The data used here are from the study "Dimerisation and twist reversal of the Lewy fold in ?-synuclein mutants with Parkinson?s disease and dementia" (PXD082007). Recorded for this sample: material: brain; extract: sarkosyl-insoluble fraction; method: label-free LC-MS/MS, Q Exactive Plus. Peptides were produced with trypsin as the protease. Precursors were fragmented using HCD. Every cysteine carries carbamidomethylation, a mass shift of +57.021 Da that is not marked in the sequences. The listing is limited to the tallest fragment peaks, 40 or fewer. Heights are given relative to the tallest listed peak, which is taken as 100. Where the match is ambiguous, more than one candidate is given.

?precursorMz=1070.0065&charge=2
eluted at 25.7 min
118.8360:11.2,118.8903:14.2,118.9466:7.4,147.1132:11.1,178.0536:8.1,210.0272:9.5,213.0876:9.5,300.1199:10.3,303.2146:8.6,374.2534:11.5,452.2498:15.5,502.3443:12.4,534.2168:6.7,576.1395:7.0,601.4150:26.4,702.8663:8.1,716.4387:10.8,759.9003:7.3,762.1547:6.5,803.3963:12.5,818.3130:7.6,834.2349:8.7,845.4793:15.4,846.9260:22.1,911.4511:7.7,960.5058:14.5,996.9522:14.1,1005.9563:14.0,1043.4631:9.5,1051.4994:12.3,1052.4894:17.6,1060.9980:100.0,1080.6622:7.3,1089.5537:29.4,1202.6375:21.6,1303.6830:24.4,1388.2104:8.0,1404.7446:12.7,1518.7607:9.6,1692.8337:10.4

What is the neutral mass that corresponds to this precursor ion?
Applying (m/z − 1.00728) × 2 yields 2137.998 Da.

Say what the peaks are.
147.11 (y1); 300.12 (b3-H2O); 303.21 (y2); 374.25 (y3); 502.34 (y4); 601.42 (y5); 702.87 (y12 2+); 716.44 (y6); 759.90 (y13 2+); 803.40 (y14 2+); 818.31 (b8-H2O); 845.48 (y7); 846.93 (y15 2+); 911.45 (y16 2+); 960.51 (y8); 996.95 (b18 2+); 1061.00 (parent-H2O 2+); 1089.55 (y9); 1202.64 (y10); 1303.68 (y11); 1404.74 (y12); 1518.76 (y13); 1692.83 (y15)

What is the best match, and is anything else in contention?
  ESTESSNTTIEDEDVKARK, 99%

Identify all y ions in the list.
y1, y2, y3, y4, y5, y6, y7, y8, y9, y10, y11, y12, y13, y14, y15 and y16.

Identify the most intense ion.
Ion parent-H2O 2+ is the peak at m/z 1060.9980: the whole peptide after loss of water.

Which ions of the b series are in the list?
b18.